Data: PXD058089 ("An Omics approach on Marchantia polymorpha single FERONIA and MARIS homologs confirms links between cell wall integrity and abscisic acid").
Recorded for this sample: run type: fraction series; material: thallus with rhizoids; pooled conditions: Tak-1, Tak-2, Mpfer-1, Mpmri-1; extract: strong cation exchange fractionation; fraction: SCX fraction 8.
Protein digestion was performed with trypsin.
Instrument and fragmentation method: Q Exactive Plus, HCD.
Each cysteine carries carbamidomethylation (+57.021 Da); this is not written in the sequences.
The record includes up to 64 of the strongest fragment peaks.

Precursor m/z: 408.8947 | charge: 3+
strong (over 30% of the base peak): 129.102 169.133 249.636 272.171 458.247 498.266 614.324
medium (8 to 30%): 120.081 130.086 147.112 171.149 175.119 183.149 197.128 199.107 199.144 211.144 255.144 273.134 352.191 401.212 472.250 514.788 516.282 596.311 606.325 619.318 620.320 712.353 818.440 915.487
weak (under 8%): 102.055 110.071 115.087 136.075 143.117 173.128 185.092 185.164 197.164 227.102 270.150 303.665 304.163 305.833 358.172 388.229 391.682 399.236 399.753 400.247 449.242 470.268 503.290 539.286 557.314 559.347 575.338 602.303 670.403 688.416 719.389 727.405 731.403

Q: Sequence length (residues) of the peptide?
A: Peptide length = 12 residues.

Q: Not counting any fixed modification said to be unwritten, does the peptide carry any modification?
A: No.

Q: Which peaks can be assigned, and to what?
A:
175.119 y1 +R
272.171 y2 +P
401.212 y3 +E
498.266 y4 +P
249.636 y4++
449.242 y9++
399.236 b4
470.268 b5 +A
614.324 b7 +SG
727.405 b8 +L
255.144 y2-NH3
120.081 b2-H2O++
539.286 b6-H2O
270.150 b6-H2O++
596.311 b7-H2O
102.055 Imm-E

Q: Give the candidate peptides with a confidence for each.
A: KQAAASGLPEPR
Posterior probability: 99%

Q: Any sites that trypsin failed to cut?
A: 1 missed: after K1.

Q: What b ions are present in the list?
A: b4, b5, b7 and b8.

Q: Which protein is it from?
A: phosphoribosylformylglycinamidine synthase (AXG93_2015s1190, A0A176W4C9), residues 717 to 728.